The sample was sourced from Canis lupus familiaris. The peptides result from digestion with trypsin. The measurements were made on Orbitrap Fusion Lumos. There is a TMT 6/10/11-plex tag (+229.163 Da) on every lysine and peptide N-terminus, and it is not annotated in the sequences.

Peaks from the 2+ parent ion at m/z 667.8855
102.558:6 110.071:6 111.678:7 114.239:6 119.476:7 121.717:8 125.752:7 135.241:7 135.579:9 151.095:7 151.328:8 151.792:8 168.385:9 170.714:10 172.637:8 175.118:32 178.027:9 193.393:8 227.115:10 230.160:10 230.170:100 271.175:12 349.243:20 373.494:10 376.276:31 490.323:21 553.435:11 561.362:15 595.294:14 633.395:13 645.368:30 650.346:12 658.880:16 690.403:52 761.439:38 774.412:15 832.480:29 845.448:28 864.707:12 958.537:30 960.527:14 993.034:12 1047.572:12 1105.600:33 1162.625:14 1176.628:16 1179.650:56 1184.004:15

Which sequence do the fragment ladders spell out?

Precursor: m/z 667.8855; charge: 2+; neutral mass: 1333.756 Da.

Reading from the C-terminal end, the y series starts at water plus a proton (19.018):
y1 175.118: +156.100 = R
y(n) 645.368: +470.250 = a gap, left open
y(n) 774.412: +129.044 = E
y(n) 845.448: +71.036 = A
y(n) 958.537: +113.089 = L/I
From the end of the y ladder to the whole peptide (MH+): 376.23 = F with the terminal +229.16

b series, read from the N-terminus, beginning at a proton (1.007):
b2 490.323: +489.316 = a gap (could be F + L/I, after taking off the terminal +229.16, in either order)
b3 561.362: +71.039 = A
b4 690.403: +129.041 = E
b5 761.439: +71.036 = A
b6 832.480: +71.041 = A
b7 960.527: +128.047 = Q
b8 1047.572: +87.045 = S
Delta (MH+ - H2O - last b): 269.18 = a gap (could be L/I + R, in either order)

Given the precursor mass, the b ion at 1047.572 and the y ion at 175.118 break bonds that are 113.08 apart: L/I

With a calculated mass of 1333.756 Da, FLAEAAQSLR is the matched peptide. The steps do not tell L from I, so the letters chosen there are not shown by the ladders.

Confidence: 0.99
Peak identities:
175.118  y1
645.368  y6
774.412  y7
845.448  y8
958.537  y9
490.323  b2
561.362  b3
690.403  b4
761.439  b5
832.480  b6
960.527  b7
1047.572  b8
271.175  y2-NH3
349.243  a1
658.880  parent-H2O++
230.170  tag ion